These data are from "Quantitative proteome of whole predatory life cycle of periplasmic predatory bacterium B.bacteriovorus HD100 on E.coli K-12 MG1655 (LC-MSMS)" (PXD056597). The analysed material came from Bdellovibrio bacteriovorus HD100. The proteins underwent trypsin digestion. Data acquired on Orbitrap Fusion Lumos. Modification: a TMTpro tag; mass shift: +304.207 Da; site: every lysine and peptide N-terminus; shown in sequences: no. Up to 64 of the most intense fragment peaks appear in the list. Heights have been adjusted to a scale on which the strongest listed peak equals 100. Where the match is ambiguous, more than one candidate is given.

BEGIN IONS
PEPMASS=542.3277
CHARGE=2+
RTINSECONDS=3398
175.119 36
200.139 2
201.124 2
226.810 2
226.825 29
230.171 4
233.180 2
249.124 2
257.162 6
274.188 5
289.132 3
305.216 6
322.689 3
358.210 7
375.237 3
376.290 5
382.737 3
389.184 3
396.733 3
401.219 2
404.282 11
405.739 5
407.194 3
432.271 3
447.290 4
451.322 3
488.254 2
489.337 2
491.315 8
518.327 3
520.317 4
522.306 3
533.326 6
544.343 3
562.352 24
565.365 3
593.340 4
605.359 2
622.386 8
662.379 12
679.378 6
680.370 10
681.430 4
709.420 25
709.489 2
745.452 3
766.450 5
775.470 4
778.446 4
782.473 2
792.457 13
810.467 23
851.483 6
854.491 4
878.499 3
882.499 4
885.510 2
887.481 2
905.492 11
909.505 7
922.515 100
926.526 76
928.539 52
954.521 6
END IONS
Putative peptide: VSAFTVR, 0.99
PTMs: only the fixed ones
Chemical formula: C43[13C]7H83N11[15N]2O13
Calculated mass: 1082.6409 Da
Precursor mass error: -0.0 ppm
Protein: Aspartate-semialdehyde dehydrogenase (asd, Q6MQI2)
Location: 221-227
Labelled peaks: y1 175.12, y2-17 257.16, y2 274.19, whole tag 305.22, y3-17 358.21, y3 375.24, a1 376.29, b1 404.28, int(SAFT) 407.19, b2 491.32, y4 522.31, precursor-18^2 533.33, b3-18 544.34, b3 562.35, y5 593.34, y6 680.37, a4 681.43, b4 709.42, a5 782.47, b5-18 792.46, b5 810.47
Another precursor seems to contribute: AAASGLNLGGGK, charge 3, m/z 541.99; its peaks: b2 447.29, y1 451.32, b3 518.33, y3 565.37, b4 605.36, y4 622.39, b5 662.38